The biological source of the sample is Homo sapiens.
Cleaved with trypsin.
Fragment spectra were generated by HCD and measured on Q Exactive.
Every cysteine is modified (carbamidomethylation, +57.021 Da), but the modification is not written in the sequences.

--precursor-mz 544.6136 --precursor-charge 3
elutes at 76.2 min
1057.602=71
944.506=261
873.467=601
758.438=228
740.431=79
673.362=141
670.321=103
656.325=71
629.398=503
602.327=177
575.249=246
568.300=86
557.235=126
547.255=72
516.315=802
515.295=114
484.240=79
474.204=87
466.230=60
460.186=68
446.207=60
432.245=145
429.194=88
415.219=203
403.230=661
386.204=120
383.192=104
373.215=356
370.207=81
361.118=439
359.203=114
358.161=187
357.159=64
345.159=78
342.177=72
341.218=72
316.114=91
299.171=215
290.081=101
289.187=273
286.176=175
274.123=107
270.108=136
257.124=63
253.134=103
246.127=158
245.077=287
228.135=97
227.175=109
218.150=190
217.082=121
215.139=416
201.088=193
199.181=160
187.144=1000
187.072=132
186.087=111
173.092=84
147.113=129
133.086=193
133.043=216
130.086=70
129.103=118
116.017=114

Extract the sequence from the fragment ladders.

Precursor m/z = 544.6136, charge = 3+, neutral mass = 1630.819 Da.

The y-ion series, read from the C-terminus, with a start of 19.018 (water plus a proton):
y1 147.113: +128.095 = K
y2 218.150: +71.037 = A
y3 289.187: +71.037 = A
y4 403.230: +114.043 = N
y5 516.315: +113.085 = L/I
y6 629.398: +113.083 = L/I
y7 758.438: +129.040 = E
y8 873.467: +115.029 = D
y9 944.506: +71.039 = A
Beyond the last y ion, up to the whole peptide (MH+): 687.32 = a gap, left open

The b series goes from the N-terminus, and its starting value is a proton (1.007):
b2 215.139: +214.132 = possibly L/I + T (order not shown)
b3 286.176: +71.037 = A
b4 415.219: +129.043 = E
b5 575.249: +160.030 = C(+57.02)

Given the precursor mass, the b ion at 575.249 and the y ion at 944.506 break bonds that are 113.08 apart: L/I

Result: <214.132>AECLADELLNAAK, incomplete where a mass is shown. L is written for L/I.

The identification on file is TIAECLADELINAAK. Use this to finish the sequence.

TI weighs 214.132, for the gap of 214.132.
Total: 1630.824 Da calculated, 1630.819 Da from the precursor.

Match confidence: 99%
Peak identities:
129.103	y1-H2O
130.086	y1-NH3
133.043	C(cam) immonium
147.113	y1
173.092	internal AE-CO
186.087	internal NA
187.072	internal AD
187.144	a2
199.181	internal LI-CO
201.088	internal AE
215.139	b2
217.082	internal DE-CO
218.150	y2
227.175	internal LI
228.135	internal IN
245.077	internal DE
246.127	internal CL-CO
257.124	internal NAA
274.123	internal CL
286.176	b3
289.187	y3
290.081	internal EC
299.171	internal INA
316.114	internal ADE
341.218	internal LIN
345.159	internal CLA
358.161	internal DEL
361.118	internal AEC
370.207	internal INAA
386.204	y4-NH3
403.230	y4
415.219	b4
460.186	internal CLAD
474.204	internal IAEC
516.315	y5
547.255	a5
557.235	b5-H2O
575.249	b5
629.398	y6
670.321	b6-H2O
740.431	y7-H2O
758.438	y7
873.467	y8
944.506	y9